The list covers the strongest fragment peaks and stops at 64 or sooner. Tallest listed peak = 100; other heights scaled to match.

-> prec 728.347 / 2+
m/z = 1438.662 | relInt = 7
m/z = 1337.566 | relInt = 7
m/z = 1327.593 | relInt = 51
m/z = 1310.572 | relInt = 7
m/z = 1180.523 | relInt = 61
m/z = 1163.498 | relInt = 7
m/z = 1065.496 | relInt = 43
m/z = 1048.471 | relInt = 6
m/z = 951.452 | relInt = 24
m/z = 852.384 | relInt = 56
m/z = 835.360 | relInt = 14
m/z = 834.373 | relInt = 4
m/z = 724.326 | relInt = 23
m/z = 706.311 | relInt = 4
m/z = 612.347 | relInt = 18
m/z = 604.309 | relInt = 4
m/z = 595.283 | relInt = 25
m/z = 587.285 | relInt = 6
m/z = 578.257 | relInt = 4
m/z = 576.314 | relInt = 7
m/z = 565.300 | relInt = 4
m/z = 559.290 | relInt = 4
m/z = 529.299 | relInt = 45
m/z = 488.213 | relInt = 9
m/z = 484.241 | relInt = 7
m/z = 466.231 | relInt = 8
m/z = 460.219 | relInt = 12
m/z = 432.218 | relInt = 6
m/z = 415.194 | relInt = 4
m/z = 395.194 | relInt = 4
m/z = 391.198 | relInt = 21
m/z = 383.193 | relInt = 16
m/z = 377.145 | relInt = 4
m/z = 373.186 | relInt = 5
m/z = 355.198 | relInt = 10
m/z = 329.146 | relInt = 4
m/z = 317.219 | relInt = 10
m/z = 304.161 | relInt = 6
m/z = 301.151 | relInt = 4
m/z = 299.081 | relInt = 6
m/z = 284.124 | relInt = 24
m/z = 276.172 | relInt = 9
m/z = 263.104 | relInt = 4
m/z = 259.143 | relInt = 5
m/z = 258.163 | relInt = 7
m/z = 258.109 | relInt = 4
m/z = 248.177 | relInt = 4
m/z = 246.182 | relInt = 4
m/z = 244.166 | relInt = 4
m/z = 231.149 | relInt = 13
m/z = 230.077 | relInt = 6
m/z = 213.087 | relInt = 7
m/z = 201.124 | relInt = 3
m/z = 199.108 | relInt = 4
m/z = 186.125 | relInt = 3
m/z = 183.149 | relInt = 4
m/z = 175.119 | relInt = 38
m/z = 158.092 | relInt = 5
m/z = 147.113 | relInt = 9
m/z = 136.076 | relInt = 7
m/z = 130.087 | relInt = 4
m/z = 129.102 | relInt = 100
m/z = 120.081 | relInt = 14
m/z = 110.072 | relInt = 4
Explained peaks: 1180.523 y9 | 852.384 y6 | 1327.593 y10 | 1065.496 y8 | 175.119 y1 | 595.283 y4 | 951.452 y7 | 724.326 y5 | 391.198 b3 | 120.081 immonium F | 835.360 y6-NH3 | 488.213 b4-NH3 | 276.172 b2 | 136.076 immonium Y | 258.163 b2-H2O | 1310.572 y10-NH3 | 576.314 a5 | 1163.498 y9-NH3 | 587.285 b5-NH3 | 304.161 y2 | 1048.471 y8-NH3 | 432.218 y3 | 230.077 internal-DN | 373.186 b3-H2O | 158.092 y1-NH3 | 259.143 b2-NH3 | 377.145 internal-FDN | 604.309 b5 | 263.104 internal-FD | 834.373 y6-H2O | 258.109 internal-QE | 415.194 y3-NH3 | 329.146 internal-DNV | 248.177 a2 | 578.257 y4-NH3 | 706.311 y5-H2O
Match: KFDNVQEYQER
Conf.: confident, 99%
PTMs: none
Formula: C63H94N18O22
Calculated mass: 1454.6790 Da
Backbone bonds with an ion: 10 of 10
Order not shown by the fragments: none

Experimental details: Species listed for the study: Spodoptera frugiperda and Trichoplusia ni. Protease for the digest: trypsin. Multiply charged fragments may be listed at their singly charged m/z, since the data were charge-deconvoluted.